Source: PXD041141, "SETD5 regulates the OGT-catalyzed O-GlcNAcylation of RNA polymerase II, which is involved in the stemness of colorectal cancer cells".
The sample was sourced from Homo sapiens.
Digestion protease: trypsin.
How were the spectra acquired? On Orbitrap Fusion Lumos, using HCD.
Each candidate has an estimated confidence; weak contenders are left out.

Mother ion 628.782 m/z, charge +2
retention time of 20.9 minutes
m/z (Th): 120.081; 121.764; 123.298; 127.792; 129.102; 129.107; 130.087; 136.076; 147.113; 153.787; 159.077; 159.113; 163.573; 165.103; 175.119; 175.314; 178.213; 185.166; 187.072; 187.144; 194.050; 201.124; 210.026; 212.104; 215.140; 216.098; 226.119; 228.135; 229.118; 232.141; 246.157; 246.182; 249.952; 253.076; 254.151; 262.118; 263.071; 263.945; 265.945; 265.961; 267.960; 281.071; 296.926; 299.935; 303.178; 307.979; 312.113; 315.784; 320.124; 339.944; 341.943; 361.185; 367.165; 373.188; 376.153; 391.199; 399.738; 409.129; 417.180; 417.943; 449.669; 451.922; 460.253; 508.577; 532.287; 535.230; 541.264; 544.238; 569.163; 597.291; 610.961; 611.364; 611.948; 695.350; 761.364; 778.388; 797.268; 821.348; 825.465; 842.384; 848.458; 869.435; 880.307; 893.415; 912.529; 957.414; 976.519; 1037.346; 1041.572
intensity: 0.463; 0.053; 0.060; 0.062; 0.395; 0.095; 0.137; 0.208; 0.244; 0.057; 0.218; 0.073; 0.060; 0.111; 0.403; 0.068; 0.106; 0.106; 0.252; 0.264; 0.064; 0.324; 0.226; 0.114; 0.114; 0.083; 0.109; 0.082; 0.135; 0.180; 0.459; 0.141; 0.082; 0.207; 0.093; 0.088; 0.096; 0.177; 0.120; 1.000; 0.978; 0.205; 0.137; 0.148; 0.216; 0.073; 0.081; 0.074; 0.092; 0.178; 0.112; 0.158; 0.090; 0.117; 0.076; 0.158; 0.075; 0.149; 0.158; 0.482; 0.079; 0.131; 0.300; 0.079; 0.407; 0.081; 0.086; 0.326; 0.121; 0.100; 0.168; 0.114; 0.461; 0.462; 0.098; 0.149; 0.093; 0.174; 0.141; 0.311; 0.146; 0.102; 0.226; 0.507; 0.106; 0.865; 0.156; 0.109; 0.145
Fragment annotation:
  136.08 immonium Y
  159.08 a2
  175.12 y1
  187.07 b2
  232.14 y2
  303.18 y3
  376.15 int(IDM[+15.9949])
  532.29 y5
  695.35 y6
  778.39 y7-CH4SO
  842.38 y7
  893.42 y8-CH4SO
  957.41 y8
Best hit: DAIDM[+15.9949]YTQAGR, 0.99
Calculated mass: 1255.5503 Da; Intensity explained: 25%; From protein: Intraflagellar transport protein 172 homolog (IFT172, Q9UG01); Species: Homo sapiens; Precursor neutral mass: 1255.549 Da; Order not shown by the fragments: D1-A2, T7-Q8